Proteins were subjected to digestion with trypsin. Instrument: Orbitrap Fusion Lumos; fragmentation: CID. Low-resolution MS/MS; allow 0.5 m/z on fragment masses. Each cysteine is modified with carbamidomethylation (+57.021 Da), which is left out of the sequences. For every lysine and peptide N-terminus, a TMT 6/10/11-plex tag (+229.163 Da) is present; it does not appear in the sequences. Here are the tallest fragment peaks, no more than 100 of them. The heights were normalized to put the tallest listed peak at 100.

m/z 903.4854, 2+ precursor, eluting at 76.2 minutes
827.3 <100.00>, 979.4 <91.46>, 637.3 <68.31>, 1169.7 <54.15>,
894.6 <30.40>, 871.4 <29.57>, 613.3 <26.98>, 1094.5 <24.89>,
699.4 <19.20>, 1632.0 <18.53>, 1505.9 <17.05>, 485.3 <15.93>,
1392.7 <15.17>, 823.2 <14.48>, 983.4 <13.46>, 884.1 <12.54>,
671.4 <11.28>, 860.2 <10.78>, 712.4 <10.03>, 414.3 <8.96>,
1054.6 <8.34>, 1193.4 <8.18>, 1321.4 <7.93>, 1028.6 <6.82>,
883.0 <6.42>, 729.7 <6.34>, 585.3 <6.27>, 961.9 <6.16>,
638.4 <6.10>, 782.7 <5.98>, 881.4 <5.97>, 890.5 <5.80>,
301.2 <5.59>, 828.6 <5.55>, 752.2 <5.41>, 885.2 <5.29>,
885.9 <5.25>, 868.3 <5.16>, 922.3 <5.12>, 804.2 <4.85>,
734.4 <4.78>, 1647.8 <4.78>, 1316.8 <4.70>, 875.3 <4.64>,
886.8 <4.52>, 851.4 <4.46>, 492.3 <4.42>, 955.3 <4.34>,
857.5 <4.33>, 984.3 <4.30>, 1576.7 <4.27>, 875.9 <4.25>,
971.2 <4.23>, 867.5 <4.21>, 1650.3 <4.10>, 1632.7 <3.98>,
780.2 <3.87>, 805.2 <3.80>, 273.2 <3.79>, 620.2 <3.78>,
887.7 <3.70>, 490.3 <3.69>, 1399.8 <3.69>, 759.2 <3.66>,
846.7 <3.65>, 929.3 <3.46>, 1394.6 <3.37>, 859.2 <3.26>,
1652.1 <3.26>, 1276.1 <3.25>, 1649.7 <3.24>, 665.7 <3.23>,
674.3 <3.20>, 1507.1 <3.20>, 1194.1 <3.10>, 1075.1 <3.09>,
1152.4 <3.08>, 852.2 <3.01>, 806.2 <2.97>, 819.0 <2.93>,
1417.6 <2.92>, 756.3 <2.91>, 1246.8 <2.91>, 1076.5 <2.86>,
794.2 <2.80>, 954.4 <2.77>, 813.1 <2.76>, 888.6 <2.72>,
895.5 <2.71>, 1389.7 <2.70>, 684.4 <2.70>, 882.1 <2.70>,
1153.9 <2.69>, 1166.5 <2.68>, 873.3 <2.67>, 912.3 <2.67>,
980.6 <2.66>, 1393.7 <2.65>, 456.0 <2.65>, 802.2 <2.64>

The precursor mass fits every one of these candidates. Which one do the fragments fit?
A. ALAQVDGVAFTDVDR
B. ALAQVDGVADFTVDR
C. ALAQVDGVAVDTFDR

B, peptide ALAQVDGVADFTVDR.

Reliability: 99%
Ions assigned:
  301.2 b1
  414.3 b2
  485.3 b3
  585.3 a4
  613.3 b4
  620.2 y5-NH3
  637.3 y5
  638.4 y5 M+1
  684.4 a5
  712.4 b5
  752.2 y6
  823.2 y7
  827.3 b6
  867.5 b7-NH3
  894.6 precursor-H2O 2+
  922.3 y8
  979.4 y9
  980.6 y9 M+1
  983.4 b8
  984.3 b8 M+1
  1054.6 b9
  1076.5 y10-H2O
  1094.5 y10
  1169.7 b10
  1193.4 y11
  1316.8 b11
  1392.7 y13
  1393.7 y13 M+1
  1399.8 b12-H2O
  1417.6 b12
  1505.9 y14
  1507.1 y14 M+1
  1632.0 b14